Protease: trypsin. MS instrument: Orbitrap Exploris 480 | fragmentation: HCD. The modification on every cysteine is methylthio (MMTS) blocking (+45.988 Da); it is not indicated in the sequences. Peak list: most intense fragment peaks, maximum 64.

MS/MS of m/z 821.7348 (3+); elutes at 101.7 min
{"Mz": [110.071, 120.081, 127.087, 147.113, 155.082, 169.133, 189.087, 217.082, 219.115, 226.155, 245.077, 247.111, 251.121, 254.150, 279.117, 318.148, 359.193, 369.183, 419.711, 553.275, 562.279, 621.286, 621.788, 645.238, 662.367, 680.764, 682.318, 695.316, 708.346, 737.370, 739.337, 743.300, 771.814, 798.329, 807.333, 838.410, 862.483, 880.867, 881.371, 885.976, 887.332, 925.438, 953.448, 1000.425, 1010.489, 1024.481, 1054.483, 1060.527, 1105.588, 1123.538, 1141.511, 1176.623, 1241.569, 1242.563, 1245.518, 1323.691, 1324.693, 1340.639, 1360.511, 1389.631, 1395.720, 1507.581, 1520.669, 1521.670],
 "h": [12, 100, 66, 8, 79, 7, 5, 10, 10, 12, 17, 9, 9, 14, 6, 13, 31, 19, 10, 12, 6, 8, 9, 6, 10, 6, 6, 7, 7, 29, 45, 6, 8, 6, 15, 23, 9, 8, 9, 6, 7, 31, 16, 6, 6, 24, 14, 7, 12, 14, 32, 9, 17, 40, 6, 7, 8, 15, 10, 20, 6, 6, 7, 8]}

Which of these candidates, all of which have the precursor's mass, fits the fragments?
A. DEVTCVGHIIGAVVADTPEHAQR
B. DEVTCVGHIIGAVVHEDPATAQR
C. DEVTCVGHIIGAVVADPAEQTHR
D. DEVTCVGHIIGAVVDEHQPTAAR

Option A.

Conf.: very high, 99%
Labelled peaks: 110.071 (immonium H); 217.082 (a2); 245.077 (b2); 369.183 (y6^2); 419.711 (y7^2); 553.275 (y10-H2O^2); 562.279 (y10^2); 621.286 (b12^2); 621.788 (b12^2 iso1); 737.370 (y6); 838.410 (y7); 885.976 (y17^2); 887.332 (b8); 953.448 (y8); 1000.425 (b9); 1024.481 (y9); 1060.527 (y20^2); 1123.538 (y10); 1241.569 (b12); 1340.639 (b13)
Probably mixed in: M[Oxidation]VAFAGWSLPVQYR, charge 2, m/z 820.92; its peaks: 247.111 (b2); 318.148 (b3); 662.367 (y5); 862.483 (y7); 1176.623 (y10); 1323.691 (y11)